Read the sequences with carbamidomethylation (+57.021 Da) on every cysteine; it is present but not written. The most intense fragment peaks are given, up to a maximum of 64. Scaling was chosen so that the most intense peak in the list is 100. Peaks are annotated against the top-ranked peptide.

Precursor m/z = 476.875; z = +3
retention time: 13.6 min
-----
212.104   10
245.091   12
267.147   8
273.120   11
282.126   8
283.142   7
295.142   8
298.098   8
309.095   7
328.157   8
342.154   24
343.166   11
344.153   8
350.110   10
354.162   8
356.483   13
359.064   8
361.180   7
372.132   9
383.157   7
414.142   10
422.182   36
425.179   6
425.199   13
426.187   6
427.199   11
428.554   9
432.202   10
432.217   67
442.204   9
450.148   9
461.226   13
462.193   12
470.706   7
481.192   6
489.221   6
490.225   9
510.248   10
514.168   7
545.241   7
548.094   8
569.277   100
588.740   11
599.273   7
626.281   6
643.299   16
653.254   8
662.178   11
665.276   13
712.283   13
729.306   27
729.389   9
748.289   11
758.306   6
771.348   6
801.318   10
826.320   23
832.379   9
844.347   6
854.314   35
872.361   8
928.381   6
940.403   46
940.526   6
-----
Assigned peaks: 361.180 [y3 +ADR]; 432.217 [y4 +A]; 569.277 [y5 +H]; 729.306 [y6 +C]; 422.182 [y7 2+ +N]; 940.403 [y8 +P]; 470.706 [y8 2+]; 342.154 [b3 +GHF]; 489.221 [b4 +F]; 273.120 [y2-NH3]; 343.166 [y3-H2O]; 344.153 [y3-NH3]; 712.283 [y6-NH3]; 826.320 [y7-NH3]; 462.193 [y8-NH3 2+]; 461.226 [a4]; 267.147 [int FF-CO]; 295.142 [int FF]; 298.098 [int CH]; 372.132 [int PNC]; 432.202 [int HFF]
Assignment: GHFFPNCHAADR (confident)
Mods: only the fixed ones | Calculated monoisotopic mass: 1427.6153 Da | Bond coverage: 7 of 11 | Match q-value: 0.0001 | From protein: Endonuclease domain-containing 1 protein-like (LOC113120292, A0A6P6RL25) | Location: 138-149

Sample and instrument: Proteolytic enzyme: trypsin. Instrument for these spectra: timsTOF Pro.